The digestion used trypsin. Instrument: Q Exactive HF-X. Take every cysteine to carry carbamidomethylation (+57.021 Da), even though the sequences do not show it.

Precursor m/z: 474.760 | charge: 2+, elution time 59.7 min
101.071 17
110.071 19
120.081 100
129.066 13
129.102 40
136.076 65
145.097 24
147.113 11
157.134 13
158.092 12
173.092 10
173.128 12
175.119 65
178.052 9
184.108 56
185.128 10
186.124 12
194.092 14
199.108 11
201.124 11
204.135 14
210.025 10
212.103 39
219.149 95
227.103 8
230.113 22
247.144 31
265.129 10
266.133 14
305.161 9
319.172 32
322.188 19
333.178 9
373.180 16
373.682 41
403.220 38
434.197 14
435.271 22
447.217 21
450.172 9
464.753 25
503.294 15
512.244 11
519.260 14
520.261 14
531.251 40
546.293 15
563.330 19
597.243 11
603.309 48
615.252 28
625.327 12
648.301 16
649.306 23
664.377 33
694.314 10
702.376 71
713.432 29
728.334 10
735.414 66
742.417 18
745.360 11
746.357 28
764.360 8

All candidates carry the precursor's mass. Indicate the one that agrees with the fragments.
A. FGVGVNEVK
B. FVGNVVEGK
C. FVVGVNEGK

C: FVVGVNEGK. Matches among the b and y ions: 1 for A, 5 for B and 8 for C.

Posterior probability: 0.99
Interpreted peaks: 120.081 -> imm(F); 129.102 -> y1-18; 147.113 -> y1; 186.124 -> y2-18; 204.135 -> y2; 219.149 -> a2; 247.144 -> b2; 333.178 -> y3; 447.217 -> y4; 546.293 -> y5; 603.309 -> y6; 702.376 -> y7